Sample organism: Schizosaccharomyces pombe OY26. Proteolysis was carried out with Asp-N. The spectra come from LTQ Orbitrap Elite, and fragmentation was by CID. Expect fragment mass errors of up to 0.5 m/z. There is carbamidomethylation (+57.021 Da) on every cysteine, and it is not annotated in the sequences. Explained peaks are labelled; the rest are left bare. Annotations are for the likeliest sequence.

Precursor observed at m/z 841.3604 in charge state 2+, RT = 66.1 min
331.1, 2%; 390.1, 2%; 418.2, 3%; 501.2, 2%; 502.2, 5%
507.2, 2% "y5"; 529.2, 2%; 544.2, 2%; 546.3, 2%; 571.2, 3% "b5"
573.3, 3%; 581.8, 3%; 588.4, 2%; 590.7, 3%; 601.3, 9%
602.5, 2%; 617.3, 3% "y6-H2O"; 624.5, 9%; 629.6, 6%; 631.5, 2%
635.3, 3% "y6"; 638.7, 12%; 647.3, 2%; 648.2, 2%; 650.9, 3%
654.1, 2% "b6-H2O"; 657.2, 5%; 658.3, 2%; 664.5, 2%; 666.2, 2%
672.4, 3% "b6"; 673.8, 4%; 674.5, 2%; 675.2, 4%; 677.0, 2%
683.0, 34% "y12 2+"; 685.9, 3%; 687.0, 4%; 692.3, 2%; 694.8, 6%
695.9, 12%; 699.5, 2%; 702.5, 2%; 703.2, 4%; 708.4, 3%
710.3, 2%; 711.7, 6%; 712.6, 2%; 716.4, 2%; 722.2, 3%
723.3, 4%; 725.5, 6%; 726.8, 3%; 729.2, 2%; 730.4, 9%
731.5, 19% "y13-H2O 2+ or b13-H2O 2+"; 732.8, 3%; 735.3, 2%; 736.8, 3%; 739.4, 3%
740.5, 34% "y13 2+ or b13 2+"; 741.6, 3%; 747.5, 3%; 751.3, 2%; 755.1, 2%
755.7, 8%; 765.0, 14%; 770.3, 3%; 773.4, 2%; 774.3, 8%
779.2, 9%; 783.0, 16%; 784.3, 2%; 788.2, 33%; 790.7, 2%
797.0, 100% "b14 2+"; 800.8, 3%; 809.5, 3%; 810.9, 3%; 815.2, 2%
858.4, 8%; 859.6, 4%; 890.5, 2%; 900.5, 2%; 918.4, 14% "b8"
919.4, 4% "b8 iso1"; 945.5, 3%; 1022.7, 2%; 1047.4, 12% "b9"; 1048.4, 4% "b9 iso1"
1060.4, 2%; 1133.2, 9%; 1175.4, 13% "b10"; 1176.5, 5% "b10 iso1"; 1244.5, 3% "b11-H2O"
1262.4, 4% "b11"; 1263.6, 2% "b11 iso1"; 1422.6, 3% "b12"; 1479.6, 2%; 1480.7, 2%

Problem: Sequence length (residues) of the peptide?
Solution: A total of 15 residues.

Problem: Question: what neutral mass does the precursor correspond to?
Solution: Applying (m/z − 1.00728) × 2 yields 1680.706 Da.

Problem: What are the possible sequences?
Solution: DSDPRTM[Oxidation]VEQSCGIA
How sure: confident

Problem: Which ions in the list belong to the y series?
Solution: y5, y6 and y12.

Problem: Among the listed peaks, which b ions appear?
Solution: b5, b6, b8, b9, b10, b11, b12 and b14.

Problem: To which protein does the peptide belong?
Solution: Glycerol-3-phosphate dehydrogenase [NAD(+)] 1 (gpd1, P21696), residues 272 to 286.